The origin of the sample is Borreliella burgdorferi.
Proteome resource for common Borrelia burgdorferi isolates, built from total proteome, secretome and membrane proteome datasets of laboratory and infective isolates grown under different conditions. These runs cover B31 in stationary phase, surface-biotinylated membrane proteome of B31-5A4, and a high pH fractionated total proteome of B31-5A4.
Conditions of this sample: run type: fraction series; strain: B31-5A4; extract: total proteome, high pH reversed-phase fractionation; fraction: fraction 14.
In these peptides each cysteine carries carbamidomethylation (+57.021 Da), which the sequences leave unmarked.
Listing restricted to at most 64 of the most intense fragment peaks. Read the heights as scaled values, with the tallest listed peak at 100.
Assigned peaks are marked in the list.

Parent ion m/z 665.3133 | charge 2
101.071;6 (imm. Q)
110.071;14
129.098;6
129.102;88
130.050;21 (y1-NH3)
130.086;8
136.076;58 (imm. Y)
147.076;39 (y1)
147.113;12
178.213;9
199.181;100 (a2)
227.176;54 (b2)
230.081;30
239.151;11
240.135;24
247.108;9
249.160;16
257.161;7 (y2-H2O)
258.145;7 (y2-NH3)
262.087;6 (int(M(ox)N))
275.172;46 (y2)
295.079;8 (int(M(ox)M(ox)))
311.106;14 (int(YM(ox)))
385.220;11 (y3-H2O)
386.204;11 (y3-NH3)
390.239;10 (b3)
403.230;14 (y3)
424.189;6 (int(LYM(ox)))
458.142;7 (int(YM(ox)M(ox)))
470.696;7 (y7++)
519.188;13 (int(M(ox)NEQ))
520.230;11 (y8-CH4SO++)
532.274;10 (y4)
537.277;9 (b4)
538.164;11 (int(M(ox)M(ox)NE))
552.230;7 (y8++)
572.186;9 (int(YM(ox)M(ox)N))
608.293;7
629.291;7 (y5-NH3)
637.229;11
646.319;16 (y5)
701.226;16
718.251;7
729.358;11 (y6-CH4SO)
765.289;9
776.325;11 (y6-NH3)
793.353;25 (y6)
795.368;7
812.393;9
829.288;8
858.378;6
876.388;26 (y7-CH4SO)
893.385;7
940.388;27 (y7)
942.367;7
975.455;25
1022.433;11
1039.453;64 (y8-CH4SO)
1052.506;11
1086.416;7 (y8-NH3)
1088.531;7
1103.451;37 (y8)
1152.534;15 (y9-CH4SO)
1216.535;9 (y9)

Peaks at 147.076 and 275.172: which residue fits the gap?
Subtraction gives 128.096, which matches the residue mass of lysine (K) (128.095).

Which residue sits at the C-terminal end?
Residue: glutamine (Q).

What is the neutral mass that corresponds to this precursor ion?
Using (m/z − 1.00728) × 2, the mass is 1328.612 Da.

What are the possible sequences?
1) ILYM(ox)M(ox)NEQKQ, very strong

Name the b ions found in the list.
b2, b3 and b4.

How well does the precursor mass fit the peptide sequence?
With a calculated m/z of 665.3125, the error comes to +1.2 ppm.

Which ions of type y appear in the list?
y1, y2, y3, y4, y5, y6, y7, y8 and y9.

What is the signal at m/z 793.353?
The ion at m/z 793.353 is y6, corresponding to the last 6 residues (MNEQKQ), charge 1+.